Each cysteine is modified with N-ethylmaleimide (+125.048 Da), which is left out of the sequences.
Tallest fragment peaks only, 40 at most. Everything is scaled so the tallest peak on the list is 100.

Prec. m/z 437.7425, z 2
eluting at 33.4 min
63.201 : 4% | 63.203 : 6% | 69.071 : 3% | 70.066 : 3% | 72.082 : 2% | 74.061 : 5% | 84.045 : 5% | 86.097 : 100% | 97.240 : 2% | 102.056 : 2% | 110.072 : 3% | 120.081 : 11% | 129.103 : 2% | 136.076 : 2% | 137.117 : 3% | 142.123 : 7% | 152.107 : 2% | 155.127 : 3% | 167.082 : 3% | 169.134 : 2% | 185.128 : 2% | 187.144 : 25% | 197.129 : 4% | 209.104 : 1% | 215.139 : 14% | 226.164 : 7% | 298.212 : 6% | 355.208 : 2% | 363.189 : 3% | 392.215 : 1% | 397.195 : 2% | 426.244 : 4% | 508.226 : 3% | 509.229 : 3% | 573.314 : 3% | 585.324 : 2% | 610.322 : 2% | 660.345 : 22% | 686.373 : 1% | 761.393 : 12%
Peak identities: y1 (155.127), y2 (226.164), y3 (355.208), y4 (426.244), y5 (573.314), y6 (660.345), y7 (761.393), b2 (215.139), y1-H2O (137.117), b2-H2O (197.129), a2 (187.144), Imm-T (74.061), Imm-E-H2O (84.045), Imm-L/I (86.097), Imm-E (102.056), Imm-F (120.081)
Interpretation: ITSFAEAK(+8.01)
ID confidence: almost certain, 99%
Modifications: a heavy SILAC label on K8; Chemical formula: C33[13C]6H63N7[15N]2O13; Share of listed intensity explained: 76%

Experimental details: Organism: Drosophila melanogaster. Recorded for this sample: strain: S2R+; material: cells; silac mix: Hakai knockdown (heavy) vs lacZ control knockdown (light), forward. Cleavage enzyme: trypsin. Note that the data were acquired on Q Exactive Plus with HCD fragmentation.